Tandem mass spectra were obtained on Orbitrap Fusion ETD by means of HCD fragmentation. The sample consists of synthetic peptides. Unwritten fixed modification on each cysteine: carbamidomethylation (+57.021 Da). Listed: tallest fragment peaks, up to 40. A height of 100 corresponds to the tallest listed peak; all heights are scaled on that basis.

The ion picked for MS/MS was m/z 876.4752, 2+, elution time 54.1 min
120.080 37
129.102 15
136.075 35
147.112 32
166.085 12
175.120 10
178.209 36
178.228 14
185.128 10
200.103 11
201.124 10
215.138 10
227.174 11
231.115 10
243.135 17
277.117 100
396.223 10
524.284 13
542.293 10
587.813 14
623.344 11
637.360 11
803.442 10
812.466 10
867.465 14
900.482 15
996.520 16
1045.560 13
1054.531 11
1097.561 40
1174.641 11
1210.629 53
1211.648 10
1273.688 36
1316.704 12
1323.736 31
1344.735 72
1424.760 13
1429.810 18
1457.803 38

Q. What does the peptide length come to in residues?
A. It has 16 residues.

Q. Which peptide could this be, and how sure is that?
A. AGAQTLLTFRDVAIEF 90%

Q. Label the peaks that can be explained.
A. {"immonium F": 120.080, "y1+": 166.085, "internal-AI": 185.128, "b3+": 200.103, "internal-TL": 215.138, "internal-LL": 227.174, "internal-IE": 243.135, "y2-H2O+": 277.117, "b6-H2O+": 524.284, "b6+": 542.293, "b11++": 587.813, "b12++": 637.360, "y14-H2O++": 803.442, "y14++": 812.466, "precursor-H2O++": 867.465, "y8+": 996.520, "y9+": 1097.561, "b11+": 1174.641, "y10+": 1210.629, "y10+ M+1": 1211.648, "b12+": 1273.688, "y11+": 1323.736, "b13+": 1344.735, "y12+": 1424.760, "a14+": 1429.810, "b14+": 1457.803}

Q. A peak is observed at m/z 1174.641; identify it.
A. It is b11+ at m/z 1174.641: the first 11 residues (AGAQTLLTFRD), charge 1+.